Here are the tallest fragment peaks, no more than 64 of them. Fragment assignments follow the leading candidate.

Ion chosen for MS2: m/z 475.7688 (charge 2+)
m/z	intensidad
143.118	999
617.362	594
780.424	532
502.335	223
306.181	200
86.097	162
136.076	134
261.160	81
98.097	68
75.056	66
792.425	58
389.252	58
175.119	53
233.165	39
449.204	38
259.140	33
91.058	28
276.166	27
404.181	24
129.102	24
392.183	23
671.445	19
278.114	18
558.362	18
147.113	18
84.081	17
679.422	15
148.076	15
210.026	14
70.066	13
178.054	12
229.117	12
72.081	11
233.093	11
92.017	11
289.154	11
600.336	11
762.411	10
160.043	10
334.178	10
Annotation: 72.081 = imm V; 86.097 = imm L/I; 175.119 = y1; 259.140 = y2-NH3; 276.166 = y2; 306.181 = a3; 334.178 = b3; 389.252 = y3; 449.204 = b4; 502.335 = y4; 600.336 = y5-NH3; 617.362 = y5
Sequences that fit:
1. FSVDLITR: 0.99
PTMs: none; Formula: C43H71N11O13; Explained intensity: 38%; Bonds covered: 5 of 7; Protein match: Glycosyltransferase 2-like domain-containing protein (BKM63_02950, A0A1J7CBQ7); Location: 245-252; Species: Flavobacterium johnsoniae; Neutral mass: 949.523 Da

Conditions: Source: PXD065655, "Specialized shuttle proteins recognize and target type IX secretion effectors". The material is from Flavobacterium johnsoniae. Sample details: strain: CJ1827 (streptomycin-resistant derivative of ATCC 17061); material: cell lysate; medium: Casitone Yeast Extract (CYE); extract: anti-GFP co-immunoprecipitation after DSSO cross-linking. Protease for the digest: trypsin. Instrument = Q Exactive Plus. Note that fragments of known charge are reported as if singly charged.